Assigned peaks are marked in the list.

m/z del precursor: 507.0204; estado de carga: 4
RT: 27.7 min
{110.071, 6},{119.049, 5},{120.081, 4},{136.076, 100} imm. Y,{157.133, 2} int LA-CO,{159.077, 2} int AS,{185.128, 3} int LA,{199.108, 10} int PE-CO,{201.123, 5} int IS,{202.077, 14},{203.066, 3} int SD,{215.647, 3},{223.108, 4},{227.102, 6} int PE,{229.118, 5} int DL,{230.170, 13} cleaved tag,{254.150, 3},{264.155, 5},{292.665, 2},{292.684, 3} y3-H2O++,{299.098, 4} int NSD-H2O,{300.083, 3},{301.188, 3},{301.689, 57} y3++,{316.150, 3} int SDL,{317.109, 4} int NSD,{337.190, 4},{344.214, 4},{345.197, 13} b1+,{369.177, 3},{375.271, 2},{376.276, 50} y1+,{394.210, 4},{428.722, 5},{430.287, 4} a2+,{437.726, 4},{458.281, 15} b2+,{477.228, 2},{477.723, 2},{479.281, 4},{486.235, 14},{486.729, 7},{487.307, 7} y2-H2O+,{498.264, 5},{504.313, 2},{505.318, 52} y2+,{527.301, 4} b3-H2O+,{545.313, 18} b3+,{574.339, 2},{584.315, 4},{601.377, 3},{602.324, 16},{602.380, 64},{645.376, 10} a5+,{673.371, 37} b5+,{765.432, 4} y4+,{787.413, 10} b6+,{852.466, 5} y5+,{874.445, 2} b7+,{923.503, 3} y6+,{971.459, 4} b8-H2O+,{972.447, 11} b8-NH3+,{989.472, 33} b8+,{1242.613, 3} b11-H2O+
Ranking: {"[TMT6plex]-DISGANSDLASYPEK[TMT6plex]": 0.99}
Mods: a TMT 6/10/11-plex tag on the N-terminus and a TMT 6/10/11-plex tag on K15; Monoisotopic mass: 2024.0468 Da; Mass error: +2.8 ppm; Intensity explained: 71%; Cleavages seen: 13 of 14; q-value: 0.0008; Observed mass: 2024.052 Da

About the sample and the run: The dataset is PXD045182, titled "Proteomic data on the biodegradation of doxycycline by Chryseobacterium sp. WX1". The biological source of the sample is Chryseobacterium sp. P567. The enzyme used for digestion was trypsin. Peptides were fragmented with HCD and the spectra were recorded on Orbitrap Exploris 480.